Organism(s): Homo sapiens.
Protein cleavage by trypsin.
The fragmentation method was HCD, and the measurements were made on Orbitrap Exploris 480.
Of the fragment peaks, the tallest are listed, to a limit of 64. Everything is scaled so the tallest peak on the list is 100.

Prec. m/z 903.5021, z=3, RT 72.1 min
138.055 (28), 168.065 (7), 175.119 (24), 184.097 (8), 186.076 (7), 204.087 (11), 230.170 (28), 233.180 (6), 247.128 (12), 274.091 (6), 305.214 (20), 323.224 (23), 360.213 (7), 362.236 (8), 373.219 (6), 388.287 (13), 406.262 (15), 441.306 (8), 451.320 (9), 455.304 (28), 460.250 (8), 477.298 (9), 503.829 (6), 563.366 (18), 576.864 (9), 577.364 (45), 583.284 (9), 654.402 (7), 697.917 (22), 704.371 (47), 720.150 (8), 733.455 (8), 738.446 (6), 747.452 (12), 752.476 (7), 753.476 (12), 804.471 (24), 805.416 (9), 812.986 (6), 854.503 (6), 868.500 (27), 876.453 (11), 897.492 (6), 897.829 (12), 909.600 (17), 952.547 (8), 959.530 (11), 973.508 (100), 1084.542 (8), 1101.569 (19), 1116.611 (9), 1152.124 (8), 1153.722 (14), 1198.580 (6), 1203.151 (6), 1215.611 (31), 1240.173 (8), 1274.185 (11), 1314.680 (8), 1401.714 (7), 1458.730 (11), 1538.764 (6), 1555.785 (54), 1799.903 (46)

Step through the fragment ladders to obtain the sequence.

The precursor ion at m/z 903.5021 carries charge 3+, so its neutral mass is 2707.484 Da.

Here is the y series, read from the C-terminus and starting from water plus a proton (19.018):
y1 175.119: +156.101 = R
y3 373.219: +198.100 = maybe P + T; order not shown
y4 460.250: +87.031 = S
y6 704.371: +244.121 = maybe F + P, or L/I + M; order not shown
y7 805.416: +101.045 = T
y8 876.453: +71.037 = A
y9 973.508: +97.055 = P
y10 1101.569: +128.061 = Q
y11 1215.611: +114.042 = N
y12 1314.680: +99.069 = V
y13 1401.714: +87.034 = S
y14 1458.730: +57.016 = G
y15 1555.785: +97.055 = P
y17 1799.903: +244.118 = maybe F + P, or L/I + M; order not shown
From: last y ion; to: whole peptide (MH+); difference: 908.59 = a gap, left open

The b-ion series, read from the N-terminus, with a start of 1.007 (one proton):
b1 406.262: +405.255 = T with the terminal +304.21
b2 477.298: +71.036 = A
b3 909.600: +432.302 = K(+304.21)
b5 1153.722: +244.122 = maybe F + P, or L/I + M; order not shown

These singly charged ions give only part of the sequence: [TMTpro]-TAK[TMTpro]<gap 244.122>PGSVNQPAT<gap 244.121>S<gap 198.100>R.

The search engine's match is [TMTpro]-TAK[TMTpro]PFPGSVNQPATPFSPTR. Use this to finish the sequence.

- PF: calculated 244.121, observed 244.122
- PF: calculated 244.121, observed 244.121
- PT: calculated 198.100, observed 198.100
The whole peptide comes to 2707.494 Da, against 2707.484 measured.

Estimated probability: 99%
Peak annotations: y9 (973.508), y15 (1555.785), y6 (704.371), y17 (1799.903), b5^2+ (577.364), y11 (1215.611), b3^2+ (455.304), b11^2+ (868.500), y1 (175.119), b10^2+ (804.471), b8^2+ (697.917), intact tag (305.214), y10 (1101.569), b3 (909.600), b1 (406.262), b5 (1153.722), p-NH3^3+ (897.829), b9^2+ (747.452), y14 (1458.730), y8 (876.453), b2 (477.298), int(PGSVNQ) (583.284), y18^2+ (1116.611), y7 (805.416), y10-NH3 (1084.542), y12 (1314.680), y4 (460.250), y19^2+ (1152.124), b13^2+ (952.547), b7^2+ (654.402), y13 (1401.714), y15-NH3 (1538.764), y3 (373.219), b4^2+ (503.829), y11-NH3 (1198.580), p-H2O^3+ (897.492), b9-H2O^2+ (738.446)